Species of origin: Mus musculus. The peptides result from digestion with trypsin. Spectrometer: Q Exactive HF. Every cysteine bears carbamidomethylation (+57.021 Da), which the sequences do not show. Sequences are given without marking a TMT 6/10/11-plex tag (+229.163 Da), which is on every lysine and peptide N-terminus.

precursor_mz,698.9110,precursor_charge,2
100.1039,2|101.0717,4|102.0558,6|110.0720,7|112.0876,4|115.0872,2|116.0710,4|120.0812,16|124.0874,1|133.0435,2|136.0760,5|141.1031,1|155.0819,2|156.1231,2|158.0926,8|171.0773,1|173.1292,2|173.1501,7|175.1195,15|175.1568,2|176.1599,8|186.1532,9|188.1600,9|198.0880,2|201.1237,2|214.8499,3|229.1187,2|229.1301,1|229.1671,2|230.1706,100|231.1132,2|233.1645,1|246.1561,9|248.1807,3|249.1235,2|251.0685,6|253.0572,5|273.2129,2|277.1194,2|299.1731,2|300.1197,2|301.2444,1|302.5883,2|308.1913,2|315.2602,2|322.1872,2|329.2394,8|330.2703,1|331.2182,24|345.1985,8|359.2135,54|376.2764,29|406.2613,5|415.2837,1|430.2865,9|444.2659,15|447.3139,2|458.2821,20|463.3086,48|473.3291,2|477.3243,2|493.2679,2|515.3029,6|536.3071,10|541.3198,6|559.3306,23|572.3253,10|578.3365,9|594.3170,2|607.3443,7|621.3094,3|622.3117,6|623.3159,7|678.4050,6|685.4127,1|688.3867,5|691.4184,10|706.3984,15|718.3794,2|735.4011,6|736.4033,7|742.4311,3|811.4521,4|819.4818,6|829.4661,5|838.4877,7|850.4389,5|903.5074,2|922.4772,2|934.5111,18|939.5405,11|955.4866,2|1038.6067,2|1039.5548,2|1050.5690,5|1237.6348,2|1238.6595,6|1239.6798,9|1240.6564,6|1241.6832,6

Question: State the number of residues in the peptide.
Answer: Peptide length = 8 residues.

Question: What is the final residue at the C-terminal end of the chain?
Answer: That is lysine (K).

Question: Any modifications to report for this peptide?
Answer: Modifications to report: none.

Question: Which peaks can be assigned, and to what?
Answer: y1 +K at 376.2764 | y2 +S at 463.3086 | y3 +D at 578.3365 | y4 +L at 691.4184 | y5 +F at 838.4877 | y6 +T at 939.5405 | y7 +V at 1038.6067 | b1 +E at 359.2135 | b2 +V at 458.2821 | b3 +T at 559.3306 | b4 +F at 706.3984 | b5 +L at 819.4818 | b6 +D at 934.5111 | b3-H2O at 541.3198 | b4-H2O at 688.3867 | a1 at 331.2182 | a2 at 430.2865 | a4 at 678.4050 | internal-VT-CO at 173.1292 | internal-VT at 201.1237 | internal-LD at 229.1187 | internal-TF-H2O at 231.1132 | internal-TF at 249.1235 | E immonium at 102.0558 | F immonium at 120.0812 | cleaved tag at 230.1706

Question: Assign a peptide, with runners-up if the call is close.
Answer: {"EVTFLDSK": "almost certain, 99%"}

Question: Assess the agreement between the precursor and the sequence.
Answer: Theory gives m/z 698.9080; the error is then +4.2 ppm.

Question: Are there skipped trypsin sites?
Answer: Zero missed sites.